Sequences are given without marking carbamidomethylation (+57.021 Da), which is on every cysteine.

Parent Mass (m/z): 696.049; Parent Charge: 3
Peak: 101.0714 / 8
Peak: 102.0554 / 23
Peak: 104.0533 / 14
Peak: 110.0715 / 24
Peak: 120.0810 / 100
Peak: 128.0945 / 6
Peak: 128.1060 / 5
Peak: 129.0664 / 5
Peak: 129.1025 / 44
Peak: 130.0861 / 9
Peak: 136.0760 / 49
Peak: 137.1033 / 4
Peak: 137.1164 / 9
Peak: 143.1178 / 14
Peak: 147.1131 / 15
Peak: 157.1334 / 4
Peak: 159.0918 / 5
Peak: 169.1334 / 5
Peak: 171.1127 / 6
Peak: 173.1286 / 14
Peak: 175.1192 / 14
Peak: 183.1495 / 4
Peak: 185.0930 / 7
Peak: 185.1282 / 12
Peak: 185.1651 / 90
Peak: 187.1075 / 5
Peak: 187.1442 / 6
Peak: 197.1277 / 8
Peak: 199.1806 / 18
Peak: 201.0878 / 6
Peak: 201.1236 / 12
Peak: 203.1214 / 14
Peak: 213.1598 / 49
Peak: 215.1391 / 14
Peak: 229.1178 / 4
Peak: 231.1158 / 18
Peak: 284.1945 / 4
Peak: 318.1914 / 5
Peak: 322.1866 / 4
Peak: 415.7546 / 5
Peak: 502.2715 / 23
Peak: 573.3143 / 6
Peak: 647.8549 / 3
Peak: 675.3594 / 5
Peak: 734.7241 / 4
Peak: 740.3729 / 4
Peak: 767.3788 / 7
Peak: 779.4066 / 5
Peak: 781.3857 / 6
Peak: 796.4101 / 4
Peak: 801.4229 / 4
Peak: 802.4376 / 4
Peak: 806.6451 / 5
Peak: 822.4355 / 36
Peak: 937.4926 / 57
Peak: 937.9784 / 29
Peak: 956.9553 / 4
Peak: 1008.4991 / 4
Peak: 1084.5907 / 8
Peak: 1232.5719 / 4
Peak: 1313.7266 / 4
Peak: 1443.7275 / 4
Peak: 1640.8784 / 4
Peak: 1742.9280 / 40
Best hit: LVMVSLMEVFK(+8)DIAPSYK(+8)
Posterior probability: 0.99
Other possibilities: n/a
PTMs: a heavy SILAC label on K11 and a heavy SILAC label on K18
Theoretical neutral mass: 2085.1225 Da
Share of listed intensity explained: 65%
Cleavages seen: 9 of 17
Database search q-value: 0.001
Protein: Nucleolar complex protein 3 homolog (NOC3L, A0A8V0Z576)
Observed mass: 2085.125 Da
Peak assignments:
Peak: 101.0714 / 8 "n/a"
Peak: 102.0554 / 23 "imm E"
Peak: 104.0533 / 14 "imm M"
Peak: 110.0715 / 24 "n/a"
Peak: 120.0810 / 100 "imm F"
Peak: 128.0945 / 6 "n/a"
Peak: 128.1060 / 5 "n/a"
Peak: 129.0664 / 5 "n/a"
Peak: 129.1025 / 44 "n/a"
Peak: 130.0861 / 9 "n/a"
Peak: 136.0760 / 49 "imm Y"
Peak: 137.1033 / 4 "n/a"
Peak: 137.1164 / 9 "y1-H2O"
Peak: 143.1178 / 14 "n/a"
Peak: 147.1131 / 15 "n/a"
Peak: 157.1334 / 4 "internal-IA-CO"
Peak: 159.0918 / 5 "n/a"
Peak: 169.1334 / 5 "n/a"
Peak: 171.1127 / 6 "n/a"
Peak: 173.1286 / 14 "internal-SL-CO"
Peak: 175.1192 / 14 "n/a"
Peak: 183.1495 / 4 "n/a"
Peak: 185.0930 / 7 "internal-PS"
Peak: 185.1282 / 12 "internal-IA"
Peak: 185.1651 / 90 "a2"
Peak: 187.1075 / 5 "internal-VS"
Peak: 187.1442 / 6 "n/a"
Peak: 197.1277 / 8 "n/a"
Peak: 199.1806 / 18 "n/a"
Peak: 201.0878 / 6 "n/a"
Peak: 201.1236 / 12 "internal-SL"
Peak: 203.1214 / 14 "internal-VM-CO"
Peak: 213.1598 / 49 "b2"
Peak: 215.1391 / 14 "n/a"
Peak: 229.1178 / 4 "internal-EV"
Peak: 231.1158 / 18 "internal-VM"
Peak: 284.1945 / 4 "n/a"
Peak: 318.1914 / 5 "y2"
Peak: 322.1866 / 4 "n/a"
Peak: 415.7546 / 5 "n/a"
Peak: 502.2715 / 23 "y4"
Peak: 573.3143 / 6 "y5"
Peak: 647.8549 / 3 "y11-H2O++"
Peak: 675.3594 / 5 "n/a"
Peak: 734.7241 / 4 "n/a"
Peak: 740.3729 / 4 "n/a"
Peak: 767.3788 / 7 "n/a"
Peak: 779.4066 / 5 "n/a"
Peak: 781.3857 / 6 "n/a"
Peak: 796.4101 / 4 "n/a"
Peak: 801.4229 / 4 "y7"
Peak: 802.4376 / 4 "n/a"
Peak: 806.6451 / 5 "n/a"
Peak: 822.4355 / 36 "y14++"
Peak: 937.4926 / 57 "y16++"
Peak: 937.9784 / 29 "n/a"
Peak: 956.9553 / 4 "n/a"
Peak: 1008.4991 / 4 "n/a"
Peak: 1084.5907 / 8 "y9"
Peak: 1232.5719 / 4 "n/a"
Peak: 1313.7266 / 4 "n/a"
Peak: 1443.7275 / 4 "y12"
Peak: 1640.8784 / 4 "n/a"
Peak: 1742.9280 / 40 "y15"

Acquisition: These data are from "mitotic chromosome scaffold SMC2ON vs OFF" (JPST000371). The origin of the sample is Gallus gallus. Recorded for this sample: material: mitotic chromosome scaffold; silac mix: SMC2 on versus SMC2 off. Proteins were proteolysed with trypsin. For these measurements the instrument was LTQ Orbitrap Velos.